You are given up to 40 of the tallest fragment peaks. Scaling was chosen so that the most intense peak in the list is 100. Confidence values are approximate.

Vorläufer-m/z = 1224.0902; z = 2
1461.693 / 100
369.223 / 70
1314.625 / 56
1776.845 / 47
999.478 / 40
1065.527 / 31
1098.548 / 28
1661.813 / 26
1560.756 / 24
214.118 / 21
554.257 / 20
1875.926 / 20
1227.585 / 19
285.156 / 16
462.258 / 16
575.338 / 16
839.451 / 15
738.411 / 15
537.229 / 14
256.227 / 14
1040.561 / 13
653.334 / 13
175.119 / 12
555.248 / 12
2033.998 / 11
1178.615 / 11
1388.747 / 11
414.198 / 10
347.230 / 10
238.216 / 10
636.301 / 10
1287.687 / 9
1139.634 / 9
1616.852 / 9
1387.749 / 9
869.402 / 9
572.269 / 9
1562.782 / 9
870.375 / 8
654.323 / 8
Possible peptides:
- VNAEGTVDTVFSEVC[+57.0215]TYLDSLK	very high, 99%
Mods: carbamidomethylation on C15 | Chemical formula: C106H167N25O39S | Mass error: +3.5 ppm | Explained intensity: 69% | Source protein: Adenylate kinase isoenzyme 1 (Ak1, Q9R0Y5) | Protein positions: 173-194 | Protein's organism: Mus musculus | Observed mass: 2446.166 Da
Peak assignments:
1461.693 / 100 y(12)
369.223 / 70 ?
1314.625 / 56 y(11)
1776.845 / 47 y(15)
999.478 / 40 y(8)
1065.527 / 31 ?
1098.548 / 28 y(9)
1661.813 / 26 y(14)
1560.756 / 24 y(13)
214.118 / 21 b(2)
554.257 / 20 b(6)-H2O
1875.926 / 20 y(16)
1227.585 / 19 y(10)
285.156 / 16 b(3)
462.258 / 16 y(4)
575.338 / 16 y(5)
839.451 / 15 y(7)
738.411 / 15 y(6)
537.229 / 14 ?
256.227 / 14 ?
1040.561 / 13 ?
653.334 / 13 b(7)-H2O
175.119 / 12 ?
555.248 / 12 b(6)-NH3
2033.998 / 11 y(18)
1178.615 / 11 ?
1388.747 / 11 ?
414.198 / 10 b(4)
347.230 / 10 y(3)
238.216 / 10 ?
636.301 / 10 ?
1287.687 / 9 ?
1139.634 / 9 ?
1616.852 / 9 ?
1387.749 / 9 ?
869.402 / 9 b(9)-H2O
572.269 / 9 b(6)
1562.782 / 9 ?
870.375 / 8 b(9)-NH3
654.323 / 8 ?

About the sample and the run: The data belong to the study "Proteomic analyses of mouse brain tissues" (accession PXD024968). The sample is from Mus musculus. Proteolysis was carried out with trypsin. Instrument = Q Exactive HF; fragmentation = HCD.